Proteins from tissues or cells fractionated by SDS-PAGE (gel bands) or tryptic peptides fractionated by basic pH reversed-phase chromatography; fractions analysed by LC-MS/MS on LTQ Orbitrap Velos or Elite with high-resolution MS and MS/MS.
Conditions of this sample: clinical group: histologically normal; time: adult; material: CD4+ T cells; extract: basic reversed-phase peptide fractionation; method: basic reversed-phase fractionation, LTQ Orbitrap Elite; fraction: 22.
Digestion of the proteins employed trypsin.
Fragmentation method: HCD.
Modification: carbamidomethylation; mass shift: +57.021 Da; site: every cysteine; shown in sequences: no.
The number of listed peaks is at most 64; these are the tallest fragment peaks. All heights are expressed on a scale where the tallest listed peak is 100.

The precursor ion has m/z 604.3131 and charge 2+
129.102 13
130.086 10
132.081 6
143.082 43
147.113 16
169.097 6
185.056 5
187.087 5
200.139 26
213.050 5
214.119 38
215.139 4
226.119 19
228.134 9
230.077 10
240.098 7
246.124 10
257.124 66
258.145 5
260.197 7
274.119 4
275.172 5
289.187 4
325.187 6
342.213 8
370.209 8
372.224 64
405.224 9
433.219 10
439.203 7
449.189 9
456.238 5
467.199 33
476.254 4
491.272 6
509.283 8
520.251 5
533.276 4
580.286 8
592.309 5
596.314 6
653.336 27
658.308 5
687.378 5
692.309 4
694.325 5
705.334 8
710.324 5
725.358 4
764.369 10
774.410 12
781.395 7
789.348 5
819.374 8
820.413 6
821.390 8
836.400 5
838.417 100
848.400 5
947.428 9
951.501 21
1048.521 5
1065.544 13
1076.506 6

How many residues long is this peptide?
11 amino acid residues.

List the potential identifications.
(+43.01)-VNIGQGSHPQK (99%)

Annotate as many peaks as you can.
y8 = 838.417, b2 = 257.124, y3 = 372.224, b1 = 143.082, y6 = 653.336, int. NI-CO = 200.139, y9 = 951.501, int. PQ = 226.119, y1 = 147.113, y1-H2O = 129.102, y10 = 1065.544, y1-NH3 = 130.086, y7-NH3 = 764.369, int. NI = 228.134, b8-NH3 = 819.374, a3 = 342.213, y4 = 509.283, y8-NH3 = 821.390, b3 = 370.209, y7 = 781.395, b2-NH3 = 240.098, y8-H2O = 820.413, y4-H2O = 491.272, y5 = 596.314, y2 = 275.172, y10-NH3 = 1048.521, y2-NH3 = 258.145, b8 = 836.400, y10++ = 533.276, y9++ = 476.254

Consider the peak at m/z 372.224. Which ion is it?
The peak at m/z 372.224 comes from y3, that is, the last 3 residues (PQK), charge 1+.

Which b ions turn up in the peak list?
b1, b2, b3 and b8.

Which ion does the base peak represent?
m/z 838.417: y8, the last 8 residues (GQGSHPQK), charge 1+.

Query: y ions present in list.
y1, y2, y3, y4, y5, y6, y7, y8, y9 and y10.